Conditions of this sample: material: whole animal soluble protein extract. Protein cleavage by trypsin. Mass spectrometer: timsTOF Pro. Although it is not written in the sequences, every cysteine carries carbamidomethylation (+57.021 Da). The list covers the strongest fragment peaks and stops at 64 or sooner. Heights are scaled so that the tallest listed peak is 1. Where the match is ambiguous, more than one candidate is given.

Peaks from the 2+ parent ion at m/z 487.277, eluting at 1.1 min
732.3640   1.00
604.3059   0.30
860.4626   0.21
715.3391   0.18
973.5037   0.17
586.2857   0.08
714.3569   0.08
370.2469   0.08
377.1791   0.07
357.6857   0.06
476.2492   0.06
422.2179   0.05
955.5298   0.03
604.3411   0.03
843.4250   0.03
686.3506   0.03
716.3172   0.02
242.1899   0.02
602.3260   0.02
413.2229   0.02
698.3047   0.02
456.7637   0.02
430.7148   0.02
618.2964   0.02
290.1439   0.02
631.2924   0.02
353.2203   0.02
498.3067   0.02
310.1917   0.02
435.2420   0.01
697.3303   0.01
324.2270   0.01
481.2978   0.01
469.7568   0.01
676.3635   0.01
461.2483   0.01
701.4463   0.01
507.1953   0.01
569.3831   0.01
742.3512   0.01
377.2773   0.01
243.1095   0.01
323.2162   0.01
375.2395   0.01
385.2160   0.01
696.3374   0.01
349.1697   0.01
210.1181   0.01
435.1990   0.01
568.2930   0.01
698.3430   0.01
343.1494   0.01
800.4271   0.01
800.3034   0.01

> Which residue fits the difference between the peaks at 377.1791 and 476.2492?
Measured gap 99.0701 versus residue mass 99.0684: a match to valine (V).

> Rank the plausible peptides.
LKQQVSDR [0.99]

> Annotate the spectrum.
- y2, 290.1439
- y3, 377.1791
- y4, 476.2492
- y5, 604.3059
- y6, 732.3640
- y7, 860.4626
- b2, 242.1899
- b3, 370.2469
- b4, 498.3067
- y6-H2O, 714.3569
- y6-NH3, 715.3391
- y6-H2O++, 357.6857
- y7-NH3++, 422.2179
- b3-NH3, 353.2203

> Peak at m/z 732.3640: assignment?
The peak at m/z 732.3640 is the ion y6, which here means the last 6 residues (QQVSDR), charge 1+.